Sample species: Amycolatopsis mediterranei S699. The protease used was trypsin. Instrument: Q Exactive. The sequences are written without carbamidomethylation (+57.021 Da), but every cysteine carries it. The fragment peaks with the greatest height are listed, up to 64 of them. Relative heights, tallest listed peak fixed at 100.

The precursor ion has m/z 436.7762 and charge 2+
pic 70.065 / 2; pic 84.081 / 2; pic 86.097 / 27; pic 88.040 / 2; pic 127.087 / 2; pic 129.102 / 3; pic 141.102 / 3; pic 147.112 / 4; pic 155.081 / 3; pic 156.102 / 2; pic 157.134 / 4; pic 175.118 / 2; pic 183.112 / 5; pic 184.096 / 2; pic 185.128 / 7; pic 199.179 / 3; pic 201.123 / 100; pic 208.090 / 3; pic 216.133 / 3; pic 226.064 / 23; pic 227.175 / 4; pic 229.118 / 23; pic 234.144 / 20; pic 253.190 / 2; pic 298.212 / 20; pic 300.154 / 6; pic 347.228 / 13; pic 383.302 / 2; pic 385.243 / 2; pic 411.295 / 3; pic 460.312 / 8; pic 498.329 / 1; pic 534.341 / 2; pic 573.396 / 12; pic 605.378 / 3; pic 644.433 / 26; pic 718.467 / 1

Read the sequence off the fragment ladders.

Precursor neutral mass is 871.538 Da (m/z 436.7762, charge state 2+).

The y series goes from the C-terminus, and its starting value is water plus a proton (19.018):
y1 147.112: +128.094 = K
y2 234.144: +87.032 = S
y3 347.228: +113.084 = L/I
y4 460.312: +113.084 = L/I
y5 573.396: +113.084 = L/I
y6 644.433: +71.037 = A
What is left from the last y ion to MH+: 228.11 = maybe D + L/I, or E + V, or M + P; order not shown

The b-ion series, read from the N-terminus, with a start of 1.007 (one proton):
b2 229.118: +228.111 = maybe D + L/I, or E + V, or M + P; order not shown
b3 300.154: +71.036 = A

Putting the steps together: [228.111 Da]ALLLSK. This is not a full sequence. L is written for L/I.

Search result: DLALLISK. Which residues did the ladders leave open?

- DL: calculated 228.111, observed 228.111
Peptide mass: 871.538 Da (calculated).

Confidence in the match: 0.99
Interpreted peaks: K-NH3 immonium at 84.081, L/I immonium at 86.097, a1 at 88.040, y1-H2O at 129.102, y1 at 147.112, int LA-CO at 157.134, int LA at 185.128, int LL-CO at 199.179, a2 at 201.123, y2-H2O at 216.133, int LL at 227.175, b2 at 229.118, y2 at 234.144, int LAL at 298.212, b3 at 300.154, y3 at 347.228, int LALL at 411.295, y4 at 460.312, y5 at 573.396, y6 at 644.433